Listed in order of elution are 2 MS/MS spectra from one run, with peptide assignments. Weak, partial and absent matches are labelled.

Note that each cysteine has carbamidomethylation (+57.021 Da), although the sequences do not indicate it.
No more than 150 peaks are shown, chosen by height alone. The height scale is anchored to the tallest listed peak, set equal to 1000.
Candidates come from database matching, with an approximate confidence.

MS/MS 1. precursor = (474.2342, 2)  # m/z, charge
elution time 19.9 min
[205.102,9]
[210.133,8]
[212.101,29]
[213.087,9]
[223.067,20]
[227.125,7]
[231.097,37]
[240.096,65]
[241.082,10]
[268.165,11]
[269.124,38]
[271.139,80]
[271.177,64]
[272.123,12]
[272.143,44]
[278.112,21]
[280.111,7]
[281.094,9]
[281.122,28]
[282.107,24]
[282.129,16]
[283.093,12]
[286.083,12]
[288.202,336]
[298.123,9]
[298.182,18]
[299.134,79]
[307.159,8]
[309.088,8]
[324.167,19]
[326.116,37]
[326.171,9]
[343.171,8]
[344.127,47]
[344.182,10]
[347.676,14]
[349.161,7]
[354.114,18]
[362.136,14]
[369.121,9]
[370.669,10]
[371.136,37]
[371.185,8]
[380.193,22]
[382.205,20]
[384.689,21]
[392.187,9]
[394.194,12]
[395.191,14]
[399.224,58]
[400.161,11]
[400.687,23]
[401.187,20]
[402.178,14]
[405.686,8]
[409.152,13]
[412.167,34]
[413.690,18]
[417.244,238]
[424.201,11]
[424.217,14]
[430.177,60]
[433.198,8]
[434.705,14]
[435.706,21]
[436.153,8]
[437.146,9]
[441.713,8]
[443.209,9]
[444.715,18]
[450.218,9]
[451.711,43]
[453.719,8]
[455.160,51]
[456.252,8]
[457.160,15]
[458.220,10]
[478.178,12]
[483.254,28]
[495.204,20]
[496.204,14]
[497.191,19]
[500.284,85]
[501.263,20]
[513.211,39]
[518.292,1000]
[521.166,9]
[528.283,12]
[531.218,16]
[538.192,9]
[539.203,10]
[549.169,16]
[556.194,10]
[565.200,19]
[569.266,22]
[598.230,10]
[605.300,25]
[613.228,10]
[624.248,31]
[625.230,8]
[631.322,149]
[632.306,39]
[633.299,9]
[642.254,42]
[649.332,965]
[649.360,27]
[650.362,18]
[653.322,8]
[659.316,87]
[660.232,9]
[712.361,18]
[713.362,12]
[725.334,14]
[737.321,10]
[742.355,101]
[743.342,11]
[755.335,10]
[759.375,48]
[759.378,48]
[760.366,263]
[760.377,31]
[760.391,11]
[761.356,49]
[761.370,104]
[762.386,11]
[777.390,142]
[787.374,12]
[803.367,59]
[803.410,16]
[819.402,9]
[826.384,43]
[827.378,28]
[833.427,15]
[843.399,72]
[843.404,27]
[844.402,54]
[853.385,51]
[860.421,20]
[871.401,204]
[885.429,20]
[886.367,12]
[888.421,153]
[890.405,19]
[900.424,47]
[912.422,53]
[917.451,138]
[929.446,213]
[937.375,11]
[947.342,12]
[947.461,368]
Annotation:
288.20 y2
417.24 y3
518.29 y4
649.33 y5
777.39 y6
860.42 y7
299.13 b3
430.18 b4
531.22 b5
271.18 y2-NH3
500.28 y4-H2O
501.26 y4-NH3
631.32 y5-H2O
632.31 y5-NH3
759.38 y6-H2O
760.37 y6-NH3
380.19 y6-H2O^2
843.40 y7-NH3
281.12 b3-H2O
282.11 b3-NH3
412.17 b4-H2O
513.21 b5-H2O
642.25 b6-H2O
755.34 b7-H2O
271.14 a3
402.18 a4
947.46 prec
212.10 internal-T(-18.01)Q
213.09 internal-TE-H2O
231.10 internal-TE
326.17 internal-TEL-H2O
344.13 internal-MTE-H2O
344.18 internal-TEL
362.14 internal-MTE
760.38 y6-H2O+i
Proposed peptides:
1. ST(-18.01)QMTELR (confidence 0.85)
2. S(-18.01)TQMTELR (confidence 0.05)
The peaks do not settle the modification site.
Protein match: PspA/IM30 family regulatory protein (CCNA_02447, A0A0H3CC43)
Protein positions: 107-114
Precursor neutral mass: 946.454 Da
Residues the ladder does not order: L7-R8

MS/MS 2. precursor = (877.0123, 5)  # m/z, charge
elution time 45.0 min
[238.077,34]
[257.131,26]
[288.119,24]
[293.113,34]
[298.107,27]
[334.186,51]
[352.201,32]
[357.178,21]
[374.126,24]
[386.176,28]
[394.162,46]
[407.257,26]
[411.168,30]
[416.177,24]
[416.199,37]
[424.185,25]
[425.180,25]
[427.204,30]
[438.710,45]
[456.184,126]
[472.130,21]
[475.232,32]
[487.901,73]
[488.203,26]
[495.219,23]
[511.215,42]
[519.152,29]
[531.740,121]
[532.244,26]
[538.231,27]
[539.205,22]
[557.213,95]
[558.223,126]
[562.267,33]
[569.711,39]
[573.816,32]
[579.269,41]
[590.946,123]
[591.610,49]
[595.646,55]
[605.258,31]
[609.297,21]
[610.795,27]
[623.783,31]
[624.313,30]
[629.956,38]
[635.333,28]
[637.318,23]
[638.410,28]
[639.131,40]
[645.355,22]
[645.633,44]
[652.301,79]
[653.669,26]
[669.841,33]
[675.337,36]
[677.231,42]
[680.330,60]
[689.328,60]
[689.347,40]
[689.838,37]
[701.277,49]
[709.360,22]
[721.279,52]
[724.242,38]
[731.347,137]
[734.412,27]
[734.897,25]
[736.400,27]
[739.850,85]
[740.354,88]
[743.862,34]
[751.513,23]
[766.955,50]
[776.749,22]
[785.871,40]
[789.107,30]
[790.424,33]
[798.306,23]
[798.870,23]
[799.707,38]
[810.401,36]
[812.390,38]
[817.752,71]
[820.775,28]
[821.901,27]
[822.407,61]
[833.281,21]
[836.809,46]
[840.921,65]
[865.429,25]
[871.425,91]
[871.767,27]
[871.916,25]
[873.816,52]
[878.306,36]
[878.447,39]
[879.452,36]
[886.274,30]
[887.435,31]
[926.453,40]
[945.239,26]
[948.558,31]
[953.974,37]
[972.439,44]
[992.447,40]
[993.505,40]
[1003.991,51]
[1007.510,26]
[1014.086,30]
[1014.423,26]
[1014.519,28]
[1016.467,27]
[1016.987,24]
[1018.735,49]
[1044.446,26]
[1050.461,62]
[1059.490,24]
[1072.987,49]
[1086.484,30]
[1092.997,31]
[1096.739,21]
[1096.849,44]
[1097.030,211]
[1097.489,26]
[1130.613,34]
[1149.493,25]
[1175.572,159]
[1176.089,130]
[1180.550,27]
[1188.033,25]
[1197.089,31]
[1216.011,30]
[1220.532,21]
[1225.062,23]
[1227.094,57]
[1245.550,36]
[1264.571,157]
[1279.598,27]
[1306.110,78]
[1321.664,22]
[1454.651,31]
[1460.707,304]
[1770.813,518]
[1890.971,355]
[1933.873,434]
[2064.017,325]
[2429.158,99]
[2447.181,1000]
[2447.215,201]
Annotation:
734.41 y12^2
1890.97 y15
731.35 y18^3
1175.57 y20^2
2447.18 y21
352.20 b3
652.30 b6
438.71 b8^2
531.74 b9^2
1264.57 b11
689.33 b12^2
739.85 b13^2
1770.81 b15
590.95 b15^3
1933.87 b16
1059.49 b18^2
1188.03 b21^2
1245.55 b22^2
2429.16 y21-H2O
334.19 b3-H2O
386.18 b7-H2O^2
1044.45 b9-H2O
623.78 b11-H2O^2
680.33 b12-H2O^2
1460.71 b13-H2O
812.39 b14-H2O^2
1050.46 b18-H2O^2
1086.48 b19-NH3^2
624.31 a6
288.12 internal-SAE
293.11 internal-YE
394.16 internal-TYE
424.19 internal-PYY
532.24 b9^2+i
740.35 b13^2+i
Proposed peptides:
1. HLTGQDHSWTTITYEYPSAEGDPYYPIPRPENQELFK as its M+1 isotope (confidence 0.70)
2. HLTGQDHSWTTITYEYPSAEGDPYYPIPRPEN(+0.98)QELFK (confidence 0.05)
3. other (confidence 0.25)
Deamidation and a 13C precursor both add about 1 Da.
Precursor neutral mass: 4380.025 Da (M+1 peak)

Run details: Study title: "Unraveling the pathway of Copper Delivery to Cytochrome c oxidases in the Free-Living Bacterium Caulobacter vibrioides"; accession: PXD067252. Organism: Caulobacter vibrioides NA1000. Sample conditions: strain: NA1000; material: whole cells. The proteins were cleaved with trypsin. For these measurements the instrument was timsTOF Pro.